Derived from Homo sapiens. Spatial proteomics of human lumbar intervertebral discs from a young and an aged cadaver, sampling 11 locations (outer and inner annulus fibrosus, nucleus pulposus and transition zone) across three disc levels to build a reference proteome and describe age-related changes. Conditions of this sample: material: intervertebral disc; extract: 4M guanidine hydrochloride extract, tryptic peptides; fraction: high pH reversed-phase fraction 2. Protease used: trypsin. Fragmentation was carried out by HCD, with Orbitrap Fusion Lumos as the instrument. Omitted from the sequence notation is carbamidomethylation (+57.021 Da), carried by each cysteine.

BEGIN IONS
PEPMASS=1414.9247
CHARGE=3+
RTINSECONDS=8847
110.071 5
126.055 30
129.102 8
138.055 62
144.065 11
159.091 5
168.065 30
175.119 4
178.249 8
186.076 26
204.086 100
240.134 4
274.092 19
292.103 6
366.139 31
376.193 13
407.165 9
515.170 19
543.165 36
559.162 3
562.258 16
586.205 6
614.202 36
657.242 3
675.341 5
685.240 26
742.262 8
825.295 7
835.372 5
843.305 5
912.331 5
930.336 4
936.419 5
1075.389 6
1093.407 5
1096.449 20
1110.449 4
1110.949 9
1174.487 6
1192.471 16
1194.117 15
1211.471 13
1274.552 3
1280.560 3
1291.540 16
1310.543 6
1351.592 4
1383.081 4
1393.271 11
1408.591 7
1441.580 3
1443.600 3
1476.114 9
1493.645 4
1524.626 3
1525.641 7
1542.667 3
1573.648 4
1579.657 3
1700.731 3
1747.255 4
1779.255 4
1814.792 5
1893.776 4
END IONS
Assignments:
110.071 imm H
159.091 imm W
175.119 y1
376.193 y4
562.258 y6
675.341 y7
835.372 y8
936.419 y9
1096.449 y10
1211.471 y11
1310.543 y12
1441.580 y13
Likeliest peptide: CFDHAAGTSYVVGETWEKPYQ[Deamidated]GWMMVDCTCLGEGSGR
How sure: 0.40
Lower-ranked matches: CFDHAAGTSYVVGETWEKPYQGWMMVDCTCLGEGSGR at M+1 (0.10)
Observed mass: 4241.752 Da